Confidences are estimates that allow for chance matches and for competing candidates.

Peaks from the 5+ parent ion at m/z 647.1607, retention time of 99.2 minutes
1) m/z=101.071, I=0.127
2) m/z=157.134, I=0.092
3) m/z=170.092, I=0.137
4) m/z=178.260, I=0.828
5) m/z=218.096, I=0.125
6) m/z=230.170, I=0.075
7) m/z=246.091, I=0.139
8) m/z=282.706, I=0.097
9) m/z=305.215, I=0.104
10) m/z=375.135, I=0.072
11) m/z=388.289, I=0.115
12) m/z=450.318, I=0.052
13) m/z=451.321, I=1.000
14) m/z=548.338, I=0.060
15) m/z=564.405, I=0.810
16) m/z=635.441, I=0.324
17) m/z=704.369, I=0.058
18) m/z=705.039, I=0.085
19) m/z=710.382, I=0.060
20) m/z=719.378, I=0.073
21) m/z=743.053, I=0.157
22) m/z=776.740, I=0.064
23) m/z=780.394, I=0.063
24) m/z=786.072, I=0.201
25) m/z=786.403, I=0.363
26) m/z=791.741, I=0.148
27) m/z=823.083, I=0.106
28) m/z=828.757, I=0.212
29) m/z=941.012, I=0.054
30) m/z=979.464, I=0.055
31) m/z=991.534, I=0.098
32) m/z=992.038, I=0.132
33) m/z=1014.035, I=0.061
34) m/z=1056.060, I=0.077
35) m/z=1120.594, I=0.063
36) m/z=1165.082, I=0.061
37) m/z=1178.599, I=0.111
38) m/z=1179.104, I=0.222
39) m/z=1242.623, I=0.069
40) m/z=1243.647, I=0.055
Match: NMEQTIK(+304.21)DLQHRLDEAEQIALK(+304.21), probability 90%
Modified residues: a TMTpro tag on K7 and a TMTpro tag on K22; Precursor mass error: +2.9 ppm; Explained intensity: 64%
Annotated peaks: 451.321 is y1; 564.405 is y2; 786.403 is b17^3 iso1; 635.441 is y3; 1179.104 is b17^2 iso1; 828.757 is b18^3; 786.072 is b17^3; 743.053 is b16^3; 246.091 is b2; 101.071 is immonium Q; 218.096 is a2; 1178.599 is b17^2; 305.215 is intact tag; 282.706 is y2^2; 719.378 is b15^3; 375.135 is b3; 1242.623 is b18^2; 1014.035 is b14^2; 548.338 is internal K(+304.21)D

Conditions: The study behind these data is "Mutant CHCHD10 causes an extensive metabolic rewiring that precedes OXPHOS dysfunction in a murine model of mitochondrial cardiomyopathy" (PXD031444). Sampled organism(s): Mus musculus. Conditions of this sample: material: heart. Digestion enzyme: trypsin. Fragmentation was carried out by HCD, with Orbitrap Fusion Lumos as the instrument.